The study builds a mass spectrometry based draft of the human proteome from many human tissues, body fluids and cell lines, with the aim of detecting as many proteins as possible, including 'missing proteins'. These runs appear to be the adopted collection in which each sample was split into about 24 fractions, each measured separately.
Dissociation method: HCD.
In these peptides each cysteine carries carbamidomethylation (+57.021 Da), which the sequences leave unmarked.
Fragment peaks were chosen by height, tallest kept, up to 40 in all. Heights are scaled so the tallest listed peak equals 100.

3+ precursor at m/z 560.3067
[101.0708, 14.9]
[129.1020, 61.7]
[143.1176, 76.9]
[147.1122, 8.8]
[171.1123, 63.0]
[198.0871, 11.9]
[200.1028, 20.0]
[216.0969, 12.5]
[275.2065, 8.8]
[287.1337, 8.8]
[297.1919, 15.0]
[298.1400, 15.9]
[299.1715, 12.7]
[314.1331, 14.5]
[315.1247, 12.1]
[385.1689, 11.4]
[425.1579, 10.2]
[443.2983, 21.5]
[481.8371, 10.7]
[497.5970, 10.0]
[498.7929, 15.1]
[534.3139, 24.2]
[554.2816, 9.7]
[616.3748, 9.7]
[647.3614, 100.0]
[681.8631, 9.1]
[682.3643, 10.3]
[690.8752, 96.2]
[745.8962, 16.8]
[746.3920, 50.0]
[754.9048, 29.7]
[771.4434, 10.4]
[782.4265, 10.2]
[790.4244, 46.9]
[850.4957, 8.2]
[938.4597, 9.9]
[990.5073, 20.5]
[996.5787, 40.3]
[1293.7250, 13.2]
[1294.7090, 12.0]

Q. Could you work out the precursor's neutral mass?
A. 1677.898 Da. Working: subtract the proton mass 1.00728 from the m/z, then multiply by 3.

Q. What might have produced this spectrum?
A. VAQSPEAPKQEAPAKK
Assignment confidence: 0.99

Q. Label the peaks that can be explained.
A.
* 101.0708 = immonium Q
* 129.1020 = y1-18
* 143.1176 = a2
* 147.1122 = y1
* 171.1123 = b2
* 198.0871 = int QS-18
* 200.1028 = int AQ
* 216.0969 = int QS
* 275.2065 = y2
* 287.1337 = int AQS
* 297.1919 = int APK
* 298.1400 = int PEA
* 299.1715 = b3
* 314.1331 = int SPE
* 385.1689 = int SPEA
* 443.2983 = y4
* 498.7929 = y9(2+)
* 534.3139 = y10(2+)
* 647.3614 = y12(2+)
* 681.8631 = y13-18(2+)
* 682.3643 = y13-17(2+)
* 690.8752 = y13(2+)
* 745.8962 = y14-18(2+)
* 746.3920 = y14-17(2+)
* 754.9048 = y14(2+)
* 771.4434 = y7
* 790.4244 = y15(2+)
* 996.5787 = y9
* 1293.7250 = y12